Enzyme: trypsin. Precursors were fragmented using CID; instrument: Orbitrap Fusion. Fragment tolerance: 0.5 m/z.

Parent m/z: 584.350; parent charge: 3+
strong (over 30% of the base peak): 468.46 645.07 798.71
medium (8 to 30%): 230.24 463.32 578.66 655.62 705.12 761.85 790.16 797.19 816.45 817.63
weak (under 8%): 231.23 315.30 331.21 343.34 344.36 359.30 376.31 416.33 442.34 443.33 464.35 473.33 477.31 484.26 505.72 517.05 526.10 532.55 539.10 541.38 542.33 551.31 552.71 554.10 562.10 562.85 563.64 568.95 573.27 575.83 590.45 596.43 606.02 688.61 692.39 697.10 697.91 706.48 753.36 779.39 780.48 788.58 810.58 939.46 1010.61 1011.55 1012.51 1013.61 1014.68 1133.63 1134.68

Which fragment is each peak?
376.31 -> y1 +K[TMT6plex]; 463.32 -> y2 +S; 468.46 -> y4^2+ +K[TMT6plex]D; 606.02 -> y6^2+ +C[Carbamidomethyl]D; 655.62 -> y7^2+ +V; 705.12 -> y8^2+ +V; 343.34 -> b1 +[TMT6plex]-I; 442.34 -> b2 +V; 541.38 -> b3 +V; 816.45 -> b5 +C[Carbamidomethyl]D; 645.07 -> b7^2+ +K[TMT6plex]D; 359.30 -> y1-NH3; 315.30 -> a1; 443.33 -> b2 M+1; 464.35 -> y2 M+1; 542.33 -> b3 M+1; 817.63 -> b5 M+1

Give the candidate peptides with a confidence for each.
[TMT6plex]-IVVC[Carbamidomethyl]DK[TMT6plex]DSK[TMT6plex], 0.99

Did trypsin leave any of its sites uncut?
1 found, after K6.

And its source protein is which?
ornithine decarboxylase (PAPYR_3716, A0ABQ8UPN6), residues 152 to 160.

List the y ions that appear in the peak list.
y1, y2, y4, y6, y7 and y8.

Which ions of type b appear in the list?
b1, b2, b3, b5 and b7.